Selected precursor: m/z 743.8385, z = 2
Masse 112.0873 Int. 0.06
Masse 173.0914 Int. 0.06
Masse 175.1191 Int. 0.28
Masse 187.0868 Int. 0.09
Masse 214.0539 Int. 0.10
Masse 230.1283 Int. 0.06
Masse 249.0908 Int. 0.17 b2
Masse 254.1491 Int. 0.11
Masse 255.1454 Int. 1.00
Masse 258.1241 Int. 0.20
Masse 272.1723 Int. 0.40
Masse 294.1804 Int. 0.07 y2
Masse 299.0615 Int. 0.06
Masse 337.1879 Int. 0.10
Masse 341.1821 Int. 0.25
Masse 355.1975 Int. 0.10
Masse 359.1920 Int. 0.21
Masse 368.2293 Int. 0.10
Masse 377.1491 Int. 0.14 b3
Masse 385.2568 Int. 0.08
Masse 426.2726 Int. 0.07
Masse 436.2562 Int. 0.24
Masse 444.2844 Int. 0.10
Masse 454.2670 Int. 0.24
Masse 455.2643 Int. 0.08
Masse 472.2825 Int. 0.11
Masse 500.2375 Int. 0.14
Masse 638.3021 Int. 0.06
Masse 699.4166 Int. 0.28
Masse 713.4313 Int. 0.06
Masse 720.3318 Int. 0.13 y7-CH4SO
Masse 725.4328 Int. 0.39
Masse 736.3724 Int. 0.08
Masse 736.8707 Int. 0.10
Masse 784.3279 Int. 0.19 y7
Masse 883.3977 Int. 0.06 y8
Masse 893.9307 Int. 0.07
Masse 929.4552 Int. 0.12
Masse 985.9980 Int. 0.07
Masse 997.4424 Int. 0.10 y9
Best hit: TM[Oxidation]QLNVGGNM[Oxidation]DFK
Posterior probability: 90%
Modifications: oxidation on M2 and oxidation on M10 | Molecular formula: C61H99N17O22S2 | Calculated monoisotopic mass: 1485.6592 Da | Precursor error: +2.2 ppm | Explained intensity: 14% | Cleavages seen: 6 of 12 | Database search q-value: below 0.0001 | Order taken from the database: T1-M2, G7-D11, F12-K13

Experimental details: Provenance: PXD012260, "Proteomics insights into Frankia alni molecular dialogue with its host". The origin of the sample is Frankia alni ACN14a. The sample: strain: ACN14a. Proteolysis was carried out with trypsin. The peptides were measured on Q Exactive.